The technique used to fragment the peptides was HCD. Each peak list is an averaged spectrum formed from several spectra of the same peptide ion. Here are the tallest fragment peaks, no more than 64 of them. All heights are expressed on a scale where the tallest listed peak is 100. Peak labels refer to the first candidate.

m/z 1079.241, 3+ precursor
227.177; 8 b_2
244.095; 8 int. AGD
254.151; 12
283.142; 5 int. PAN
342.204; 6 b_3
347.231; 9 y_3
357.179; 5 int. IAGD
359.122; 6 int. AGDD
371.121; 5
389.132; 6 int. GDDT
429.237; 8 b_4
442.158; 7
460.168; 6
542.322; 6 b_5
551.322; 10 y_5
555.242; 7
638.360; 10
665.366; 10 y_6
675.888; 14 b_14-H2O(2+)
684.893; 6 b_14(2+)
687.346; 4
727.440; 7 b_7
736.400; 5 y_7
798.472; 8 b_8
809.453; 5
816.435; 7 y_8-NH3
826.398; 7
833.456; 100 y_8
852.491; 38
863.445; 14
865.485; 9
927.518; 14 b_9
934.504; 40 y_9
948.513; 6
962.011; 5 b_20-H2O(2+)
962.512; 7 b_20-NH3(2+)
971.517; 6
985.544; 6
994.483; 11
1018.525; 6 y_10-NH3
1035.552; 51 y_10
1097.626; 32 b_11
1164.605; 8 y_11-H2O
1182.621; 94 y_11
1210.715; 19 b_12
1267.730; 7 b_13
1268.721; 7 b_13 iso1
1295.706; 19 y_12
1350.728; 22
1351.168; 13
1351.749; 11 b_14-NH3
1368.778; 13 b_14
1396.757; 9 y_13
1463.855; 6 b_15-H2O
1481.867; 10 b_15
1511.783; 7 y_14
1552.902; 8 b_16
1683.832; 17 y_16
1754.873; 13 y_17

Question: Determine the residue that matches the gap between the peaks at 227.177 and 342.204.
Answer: The gap equals 115.027 and corresponds to aspartate (D), which has a residue mass of 115.027.

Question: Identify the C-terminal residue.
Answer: Lysine (K).

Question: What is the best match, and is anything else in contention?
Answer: LLDSLGKAEGILGTIAGDDTIFTTPANGFTVK
Confidence in the match: secure, 99%
Other possibilities: none close

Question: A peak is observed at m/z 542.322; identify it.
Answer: Assignment for m/z 542.322: b_5, i.e. the first 5 residues (LLDSL), charge 1+.

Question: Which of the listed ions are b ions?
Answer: b2, b3, b4, b5, b7, b8, b9, b11, b12, b13, b14, b15 and b16.